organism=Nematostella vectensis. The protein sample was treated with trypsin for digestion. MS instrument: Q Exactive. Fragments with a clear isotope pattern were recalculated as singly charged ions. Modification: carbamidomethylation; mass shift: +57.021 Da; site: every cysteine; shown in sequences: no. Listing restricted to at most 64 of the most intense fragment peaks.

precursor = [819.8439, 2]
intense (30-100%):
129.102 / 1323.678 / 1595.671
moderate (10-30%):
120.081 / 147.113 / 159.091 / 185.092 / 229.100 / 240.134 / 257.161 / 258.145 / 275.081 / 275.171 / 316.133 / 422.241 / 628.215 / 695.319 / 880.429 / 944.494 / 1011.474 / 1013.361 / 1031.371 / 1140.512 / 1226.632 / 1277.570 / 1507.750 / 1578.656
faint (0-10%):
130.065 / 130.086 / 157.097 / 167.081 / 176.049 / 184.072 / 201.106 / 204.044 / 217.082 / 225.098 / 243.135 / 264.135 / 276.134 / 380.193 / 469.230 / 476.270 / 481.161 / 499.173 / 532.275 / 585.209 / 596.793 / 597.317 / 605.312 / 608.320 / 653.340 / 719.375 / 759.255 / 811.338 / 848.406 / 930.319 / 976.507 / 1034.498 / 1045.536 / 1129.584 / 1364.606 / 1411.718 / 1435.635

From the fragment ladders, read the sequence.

The neutral mass calculated from the precursor m/z 819.8439 and charge 2+ is 1637.673 Da.

y series, read from the C-terminus, beginning at water plus a proton (19.018):
y1 147.113: +128.095 = K
y2 275.171: +128.058 = Q
y3 422.241: +147.070 = F
y4 608.320: +186.079 = W
y 880.429: +272.109 = residues left unassigned
y 1011.474: +131.045 = M
y 1140.512: +129.038 = E
y 1277.570: +137.058 = H
y 1364.606: +87.036 = S
y 1435.635: +71.029 = A
What remains between the final y ion and the whole peptide (MH+)? 203.05 = C(+57.02) with the terminal +43.01

Reading the b ions from the N-terminus, with a proton (1.007) as the start:
b1 204.044: +203.037 = C(+57.02) with the terminal +43.01
b2 275.081: +71.037 = A
b4 499.173: +224.092 = a gap that could be H + S
b5 628.215: +129.042 = E
b6 759.255: +131.040 = M
b8 930.319: +171.064 = a gap that could be G + N
b9 1031.371: +101.052 = T

Together the steps give (+43.01)-CASHEM<171.064>TWFQK, with each open stretch written as its mass.

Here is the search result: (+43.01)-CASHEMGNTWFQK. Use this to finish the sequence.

Gap 171.064 -> GN (171.064)
Its calculated mass is 1637.671 Da, and the precursor gives 1637.673.

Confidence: 90%
Assignments:
- y1 +K, 147.113
- y2 +Q, 275.171
- y3 +F, 422.241
- y4 +W, 608.320
- y7 +GNT, 880.429
- y8 +M, 1011.474
- y9 +E, 1140.512
- y10 +H, 1277.570
- y11 +S, 1364.606
- y12 +A, 1435.635
- b1 +(+43.01)-C, 204.044
- b2 +A, 275.081
- b4 +SH, 499.173
- b5 +E, 628.215
- b6 +M, 759.255
- b8 +GN, 930.319
- b9 +T, 1031.371
- y1-H2O, 129.102
- y1-NH3, 130.086
- y2-H2O, 257.161
- y2-NH3, 258.145
- b4-H2O, 481.161
- b9-H2O, 1013.361
- a1, 176.049
- precursor-NH3 2+, 811.338
- imm F, 120.081
- imm W, 159.091